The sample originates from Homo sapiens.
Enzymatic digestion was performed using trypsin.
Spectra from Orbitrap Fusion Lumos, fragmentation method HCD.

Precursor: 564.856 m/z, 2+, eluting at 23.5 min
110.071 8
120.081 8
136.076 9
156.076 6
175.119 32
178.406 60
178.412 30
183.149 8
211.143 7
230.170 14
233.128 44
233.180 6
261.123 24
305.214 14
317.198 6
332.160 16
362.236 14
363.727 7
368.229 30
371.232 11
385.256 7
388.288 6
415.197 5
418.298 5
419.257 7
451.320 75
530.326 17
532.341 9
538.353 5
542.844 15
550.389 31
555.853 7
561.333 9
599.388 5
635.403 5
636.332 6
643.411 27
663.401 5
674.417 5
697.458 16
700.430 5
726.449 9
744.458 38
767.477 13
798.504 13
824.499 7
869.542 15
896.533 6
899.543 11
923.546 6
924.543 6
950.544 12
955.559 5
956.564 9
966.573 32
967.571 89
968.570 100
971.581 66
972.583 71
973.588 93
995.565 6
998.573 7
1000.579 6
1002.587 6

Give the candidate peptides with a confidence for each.
(+304.21)-GPALTPIR
Conf.: 0.95

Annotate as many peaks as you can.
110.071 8 n/a
120.081 8 n/a
136.076 9 n/a
156.076 6 n/a
175.119 32 y1
178.406 60 n/a
178.412 30 n/a
183.149 8 n/a
211.143 7 n/a
230.170 14 n/a
233.128 44 n/a
233.180 6 n/a
261.123 24 n/a
305.214 14 whole tag
317.198 6 n/a
332.160 16 n/a
362.236 14 b1
363.727 7 n/a
368.229 30 y3-NH3
371.232 11 n/a
385.256 7 y3
388.288 6 n/a
415.197 5 n/a
418.298 5 n/a
419.257 7 n/a
451.320 75 n/a
530.326 17 b3
532.341 9 n/a
538.353 5 n/a
542.844 15 n/a
550.389 31 n/a
555.853 7 precursor-H2O^2+
561.333 9 n/a
599.388 5 y5
635.403 5 n/a
636.332 6 n/a
643.411 27 b4
663.401 5 n/a
674.417 5 n/a
697.458 16 n/a
700.430 5 n/a
726.449 9 b5-H2O
744.458 38 b5
767.477 13 y7
798.504 13 n/a
824.499 7 n/a
869.542 15 n/a
896.533 6 n/a
899.543 11 n/a
923.546 6 n/a
924.543 6 n/a
950.544 12 n/a
955.559 5 n/a
956.564 9 n/a
966.573 32 n/a
967.571 89 n/a
968.570 100 n/a
971.581 66 n/a
972.583 71 n/a
973.588 93 n/a
995.565 6 n/a
998.573 7 n/a
1000.579 6 n/a
1002.587 6 n/a